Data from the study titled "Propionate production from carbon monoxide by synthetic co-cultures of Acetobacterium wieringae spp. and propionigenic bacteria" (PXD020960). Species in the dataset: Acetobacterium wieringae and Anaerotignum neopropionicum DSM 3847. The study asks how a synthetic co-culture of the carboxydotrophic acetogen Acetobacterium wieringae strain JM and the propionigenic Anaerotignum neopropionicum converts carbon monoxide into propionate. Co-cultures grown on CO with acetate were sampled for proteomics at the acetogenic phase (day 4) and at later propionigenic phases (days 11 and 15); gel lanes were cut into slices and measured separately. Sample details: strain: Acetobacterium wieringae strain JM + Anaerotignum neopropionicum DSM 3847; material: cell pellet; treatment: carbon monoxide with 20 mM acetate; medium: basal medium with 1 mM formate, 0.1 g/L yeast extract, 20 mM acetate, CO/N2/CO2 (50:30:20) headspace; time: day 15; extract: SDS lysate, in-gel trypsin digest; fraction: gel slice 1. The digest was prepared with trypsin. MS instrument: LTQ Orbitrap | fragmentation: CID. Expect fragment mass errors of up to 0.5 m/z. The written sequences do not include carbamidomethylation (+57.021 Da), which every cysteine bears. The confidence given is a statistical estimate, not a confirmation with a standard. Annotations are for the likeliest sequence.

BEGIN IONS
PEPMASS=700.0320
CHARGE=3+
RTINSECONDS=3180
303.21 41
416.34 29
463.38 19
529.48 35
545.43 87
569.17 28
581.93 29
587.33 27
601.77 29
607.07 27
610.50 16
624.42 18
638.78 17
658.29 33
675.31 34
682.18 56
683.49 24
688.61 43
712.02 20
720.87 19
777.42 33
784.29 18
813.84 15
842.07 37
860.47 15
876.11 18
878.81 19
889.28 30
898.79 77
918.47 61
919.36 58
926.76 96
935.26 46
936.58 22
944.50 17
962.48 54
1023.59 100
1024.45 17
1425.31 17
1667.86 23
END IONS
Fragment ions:
303.21: y3+
416.34: y4+
529.48: b10-H2O++
545.43: y5+
569.17: y10++
581.93: b11++
610.50: y11-H2O++
658.29: y6+
683.49: y12++
712.02: y13++ or b13-H2O++
720.87: b13++
777.42: b14++
842.07: b15++
898.79: b16++
935.26: y17++
936.58: y8+
944.50: b9-H2O+
962.48: b9+ or b18++
1023.59: y9+
1024.45: y9+ iso1
Likeliest peptide: KTFADLGQTISDYLELGAR
Confidence: 0.99
PTMs: none; Monoisotopic mass: 2097.0742 Da; Matched intensity: 54%; Bonds covered: 9 of 18; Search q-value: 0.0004; Protein: Phosphopentomutase (deoB, A0A136WBJ8); Location: 362-380; Protein's organism: Anaerotignum neopropionicum; Order not shown by the fragments: K1-T2, F3-G7, Q8-T9, D12-Y13, G17-R19